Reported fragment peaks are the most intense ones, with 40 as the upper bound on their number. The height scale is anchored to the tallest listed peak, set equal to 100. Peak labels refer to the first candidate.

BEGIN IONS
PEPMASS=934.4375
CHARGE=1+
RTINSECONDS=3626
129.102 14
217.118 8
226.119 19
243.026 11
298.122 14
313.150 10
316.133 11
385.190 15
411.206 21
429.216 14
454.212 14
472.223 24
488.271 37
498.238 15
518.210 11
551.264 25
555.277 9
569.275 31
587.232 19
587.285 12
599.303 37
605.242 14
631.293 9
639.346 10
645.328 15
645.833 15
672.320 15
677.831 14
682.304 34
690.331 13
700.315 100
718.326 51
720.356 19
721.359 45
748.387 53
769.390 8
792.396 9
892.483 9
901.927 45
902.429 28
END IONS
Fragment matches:
| m/z | ion |
|---|---|
| 217.118 | y2 +PT |
| 645.328 | y6 |
| 518.210 | b5 |
| 605.242 | b6 +S |
| 718.326 | b7 +I |
| 587.232 | b6-H2O |
| 700.315 | b7-H2O |
| 690.331 | a7 |
| 298.122 | int(SPM-H2O) |
| 316.133 | int(SPM) |
| 429.216 | int(PMSI) |
Top hit: MASPMSIPT
How sure: confident, 99%
Calculated monoisotopic mass: 933.4300 Da; Mass error: +0.3 ppm; Cleavages seen: 4 of 8; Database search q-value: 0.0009; Taxon: Homo sapiens; Measured neutral mass: 933.430 Da; Residues the ladder does not order: M1-S3, P4-M5, P8-T9

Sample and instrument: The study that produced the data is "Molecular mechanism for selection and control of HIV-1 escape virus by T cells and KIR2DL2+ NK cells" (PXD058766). The study's record names Homo sapiens and Human immunodeficiency virus 1. HLA class I-peptide complexes immunoprecipitated with W6/32 from infected cells, acid-eluted, RP-HPLC pre-fractionated into odd/even pools; nanoLC C18 60 min gradient, Q Exactive HF-X DDA, HCD. Recorded for this sample: strain: CD4.221-C*12:02; material: B lymphoblastoid cells; treatment: HIV-1 NL4-3 PolV472A infection; genotype: virus Pol V472A mutant; time: 3 days post infection; extract: HLA class I peptides (W6/32 immunoprecipitation); fraction: even fraction pool. The peptides were analyzed without enzymatic digestion.